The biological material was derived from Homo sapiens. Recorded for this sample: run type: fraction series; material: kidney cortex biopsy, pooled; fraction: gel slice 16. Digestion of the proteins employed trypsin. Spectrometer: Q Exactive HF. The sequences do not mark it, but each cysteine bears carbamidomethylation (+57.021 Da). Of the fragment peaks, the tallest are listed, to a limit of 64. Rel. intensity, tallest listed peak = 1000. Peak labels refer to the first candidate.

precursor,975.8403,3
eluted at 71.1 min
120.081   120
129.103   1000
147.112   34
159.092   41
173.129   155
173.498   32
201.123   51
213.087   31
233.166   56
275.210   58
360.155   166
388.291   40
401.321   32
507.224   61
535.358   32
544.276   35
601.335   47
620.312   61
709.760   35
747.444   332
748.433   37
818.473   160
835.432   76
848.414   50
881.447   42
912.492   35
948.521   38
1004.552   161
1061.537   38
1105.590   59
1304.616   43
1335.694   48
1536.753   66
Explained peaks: y1 +K (147.112) | y2 +K (275.210) | y3 +L (388.291) | y4 +F (535.358) | y6 +PD (747.444) | y7 +A (818.473) | y8 +W (1004.552) | y9 +T (1105.590) | y11 +TE (1335.694) | y14 +GGS (1536.753) | b2 +SL (201.123) | b7 (835.432) | b8 +I (948.521) | y1-18 (129.103) | a2 (173.129) | PD internal (213.087) | PFD internal (360.155) | PFDF internal (507.224) | PDFLK internal (601.335) | Imm-F (120.081) | Imm-W (159.092)
Top hit: SLKPFDFILDNVGGSTETWAPDFLKK - high, 99%
Modifications: none
Calculated mass: 2924.4960 Da
Intensity explained: 85%
Bond coverage: 13 of 25
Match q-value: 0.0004